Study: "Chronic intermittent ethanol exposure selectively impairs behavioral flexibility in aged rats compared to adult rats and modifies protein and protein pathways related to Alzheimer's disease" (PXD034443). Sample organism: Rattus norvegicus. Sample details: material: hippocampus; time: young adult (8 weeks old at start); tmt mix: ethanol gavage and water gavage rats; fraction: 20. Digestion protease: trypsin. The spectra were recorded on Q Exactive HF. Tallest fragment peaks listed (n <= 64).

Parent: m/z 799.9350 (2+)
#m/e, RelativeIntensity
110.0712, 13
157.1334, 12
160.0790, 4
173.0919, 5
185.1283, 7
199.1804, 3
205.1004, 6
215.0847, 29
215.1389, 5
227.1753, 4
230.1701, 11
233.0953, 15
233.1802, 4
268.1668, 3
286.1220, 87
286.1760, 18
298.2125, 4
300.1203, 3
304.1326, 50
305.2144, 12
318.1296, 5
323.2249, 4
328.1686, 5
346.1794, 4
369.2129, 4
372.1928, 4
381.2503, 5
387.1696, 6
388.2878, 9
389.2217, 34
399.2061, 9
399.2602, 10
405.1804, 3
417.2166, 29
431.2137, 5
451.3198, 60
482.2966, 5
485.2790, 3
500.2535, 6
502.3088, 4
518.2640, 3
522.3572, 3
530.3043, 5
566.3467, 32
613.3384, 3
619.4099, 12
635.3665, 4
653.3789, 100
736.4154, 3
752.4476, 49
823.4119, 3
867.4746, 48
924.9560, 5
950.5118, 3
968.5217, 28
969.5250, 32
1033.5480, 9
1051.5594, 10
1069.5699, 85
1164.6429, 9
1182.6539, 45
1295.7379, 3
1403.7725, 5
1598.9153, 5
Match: MTAILTTDVSDK(tmtpro) (prob. 0.99)
Mods: a TMTpro tag on K12
Calculated mass: 1597.8558 Da
Intensity explained: 86%
Order not fixed by the main ion series: M1-T2
Marked peaks: internal AI-CO (157.1334) | internal TA (173.0919) | internal AI (185.1283) | internal IL-CO (199.1804) | a2 (205.1004) | b2-H2O (215.0847) | internal LT (215.1389) | internal IL (227.1753) | b2 (233.0953) | internal TAI-H2O (268.1668) | b3-H2O (286.1220) | internal TAI (286.1760) | internal AIL (298.2125) | internal TTD-H2O (300.1203) | b3 (304.1326) | intact tag (305.2144) | internal TTD (318.1296) | a4 (389.2217) | b4-H2O (399.2061) | internal TAIL (399.2602) | b4 (417.2166) | internal LTTD (431.2137) | y1 (451.3198) | a5 (502.3088) | b5 (530.3043) | y2 (566.3467) | b6-H2O (613.3384) | y3-H2O (635.3665) | y3 (653.3789) | y4 (752.4476) | y5 (867.4746) | y6-H2O (950.5118) | y6 (968.5217) | y6 13C (969.5250) | y7-H2O (1051.5594) | y7 (1069.5699) | y8-H2O (1164.6429) | y8 (1182.6539) | y9 (1295.7379)